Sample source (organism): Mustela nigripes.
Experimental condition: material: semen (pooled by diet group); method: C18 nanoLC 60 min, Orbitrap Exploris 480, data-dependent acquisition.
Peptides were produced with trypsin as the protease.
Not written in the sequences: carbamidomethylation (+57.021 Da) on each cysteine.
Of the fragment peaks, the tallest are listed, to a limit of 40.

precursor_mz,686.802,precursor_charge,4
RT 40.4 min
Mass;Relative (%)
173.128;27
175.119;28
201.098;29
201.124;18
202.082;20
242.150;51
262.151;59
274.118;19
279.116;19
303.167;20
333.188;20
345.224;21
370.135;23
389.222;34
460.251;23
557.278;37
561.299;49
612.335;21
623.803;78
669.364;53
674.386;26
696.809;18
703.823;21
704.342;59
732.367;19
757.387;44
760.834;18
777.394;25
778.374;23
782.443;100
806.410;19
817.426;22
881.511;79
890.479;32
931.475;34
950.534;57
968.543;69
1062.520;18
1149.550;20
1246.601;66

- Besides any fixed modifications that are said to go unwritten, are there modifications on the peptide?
  No, none to report.

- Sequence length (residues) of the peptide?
  It contains 23 residues.

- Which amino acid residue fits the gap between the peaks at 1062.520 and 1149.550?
  Difference 87.030, in line with serine (S) (residue mass 87.032).

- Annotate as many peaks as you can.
  y1 175.119, b2 242.150, y3 333.188, b3 389.222, y5 557.278, y11++ 623.803, y12++ 703.823, y6 704.342, y13-NH3++ 760.834, y7 817.426, y8 931.475, y9 1062.520, y10 1149.550, y11 1246.601

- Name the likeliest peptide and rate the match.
  LQFMVQGCENMCPSMNLFSHGTR - very strong, 99%

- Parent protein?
  Acrosomal protein SP-10 isoform X1 (ACRV1, A0A8U0NSS9, Mustela putorius), residues 278 to 300.